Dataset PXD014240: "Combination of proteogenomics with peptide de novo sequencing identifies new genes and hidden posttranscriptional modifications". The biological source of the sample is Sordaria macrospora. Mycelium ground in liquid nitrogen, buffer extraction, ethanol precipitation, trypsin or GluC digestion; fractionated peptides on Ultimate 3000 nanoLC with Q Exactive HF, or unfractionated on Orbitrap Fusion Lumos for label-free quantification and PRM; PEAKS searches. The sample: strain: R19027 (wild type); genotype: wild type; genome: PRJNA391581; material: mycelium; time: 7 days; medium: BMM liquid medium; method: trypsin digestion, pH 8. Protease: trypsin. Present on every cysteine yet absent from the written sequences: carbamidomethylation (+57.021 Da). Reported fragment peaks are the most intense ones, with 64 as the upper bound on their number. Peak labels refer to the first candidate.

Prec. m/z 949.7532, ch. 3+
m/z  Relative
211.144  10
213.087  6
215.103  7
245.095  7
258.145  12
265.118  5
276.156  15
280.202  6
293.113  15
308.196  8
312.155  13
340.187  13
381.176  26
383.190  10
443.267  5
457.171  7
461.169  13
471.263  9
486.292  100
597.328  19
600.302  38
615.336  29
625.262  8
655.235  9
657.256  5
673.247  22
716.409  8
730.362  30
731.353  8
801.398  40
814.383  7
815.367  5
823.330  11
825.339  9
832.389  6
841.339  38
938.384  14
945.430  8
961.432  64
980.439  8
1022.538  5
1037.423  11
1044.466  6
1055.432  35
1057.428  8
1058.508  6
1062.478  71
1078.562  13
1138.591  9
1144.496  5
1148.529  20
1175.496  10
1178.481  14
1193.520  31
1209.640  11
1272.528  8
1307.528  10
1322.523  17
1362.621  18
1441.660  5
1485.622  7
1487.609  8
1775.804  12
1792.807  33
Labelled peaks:
276.156 y_2
486.292 y_4
615.336 y_5
730.362 y_6
801.398 y_7
961.432 y_8
1062.478 y_9
1193.520 y_10
1485.622 y_12
1792.807 y_15
215.103 b_2
312.155 b_3
383.190 b_4
1055.432 b_10
1362.621 b_13
258.145 y_2-H2O
597.328 y_5-H2O
1044.466 y_9-H2O
1037.423 b_10-H2O
211.144 int. PL
213.087 int. PD
245.095 int. PM(+15.99)
265.118 int. YE-CO
293.113 int. YE
308.196 int. PPL
340.187 int. EPL
381.176 int. PAPD
461.169 int. PM(+15.99)SE
471.263 int. PPLY
600.302 int. PPLYE
625.262 int. PAPDPM(+15.99)
673.247 int. PDPM(+15.99)SE
ID: DVPAPDPM(+15.99)SEPPLYEMTCADEPLEK (95%)
Formula: C122H187N27O45S3
Intensity explained: 70%
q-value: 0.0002
Source protein: Multicopper oxidase (SMACR_03042, A0A8S8ZTW7)
Neutral mass: 2846.238 Da
Specificity: one end was not made by the enzyme